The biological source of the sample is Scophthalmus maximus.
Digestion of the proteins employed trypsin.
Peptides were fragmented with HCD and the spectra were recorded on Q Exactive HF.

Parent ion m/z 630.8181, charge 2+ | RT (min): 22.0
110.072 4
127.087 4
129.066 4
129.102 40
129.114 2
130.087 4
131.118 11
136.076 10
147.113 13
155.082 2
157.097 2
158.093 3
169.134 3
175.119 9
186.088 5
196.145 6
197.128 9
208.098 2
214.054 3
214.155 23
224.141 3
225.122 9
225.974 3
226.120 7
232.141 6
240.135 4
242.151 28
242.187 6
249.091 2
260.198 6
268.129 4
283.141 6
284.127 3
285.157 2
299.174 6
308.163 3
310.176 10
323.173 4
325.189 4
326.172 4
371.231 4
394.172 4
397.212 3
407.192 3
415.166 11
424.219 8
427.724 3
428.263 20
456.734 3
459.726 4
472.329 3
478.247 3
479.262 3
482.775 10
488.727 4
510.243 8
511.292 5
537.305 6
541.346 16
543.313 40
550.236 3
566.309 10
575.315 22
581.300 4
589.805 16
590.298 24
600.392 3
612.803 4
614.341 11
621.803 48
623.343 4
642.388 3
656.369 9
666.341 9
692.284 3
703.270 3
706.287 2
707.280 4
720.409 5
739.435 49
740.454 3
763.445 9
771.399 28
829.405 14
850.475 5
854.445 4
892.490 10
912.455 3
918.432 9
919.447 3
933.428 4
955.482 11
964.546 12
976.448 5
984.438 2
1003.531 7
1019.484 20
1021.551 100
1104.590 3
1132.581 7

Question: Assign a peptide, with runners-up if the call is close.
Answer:
#1 QITM[Oxidation]N[Deamidated]DLPVGR, 99%

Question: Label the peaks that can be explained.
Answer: 129.114 (imm R), 158.093 (y1-17), 175.119 (y1), 214.155 (a2), 224.141 (b2-18), 225.122 (b2-17), 232.141 (y2), 242.151 (b2), 325.189 (b3-18), 326.172 (b3-17), 427.724 (y8-64^2), 428.263 (y4), 459.726 (y8^2), 478.247 (y9-64^2), 510.243 (y9^2), 541.346 (y5), 621.803 (parent-18^2), 656.369 (y6), 703.270 (b6-17), 771.399 (y7), 918.432 (y8), 955.482 (y9-64), 1019.484 (y9), 1132.581 (y10)

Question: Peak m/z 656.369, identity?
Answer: m/z: 656.369 | Ion: y6 | Description: the last 6 residues (DLPVGR), charge 1+

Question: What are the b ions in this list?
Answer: b2.

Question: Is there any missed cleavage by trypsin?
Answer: No missed sites.

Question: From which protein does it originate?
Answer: Pyruvate dehydrogenase E1 component subunit alpha (F2P81_008801, A0A6A4SXK4), residues 638 to 648; number of other genes with the same peptide: 2.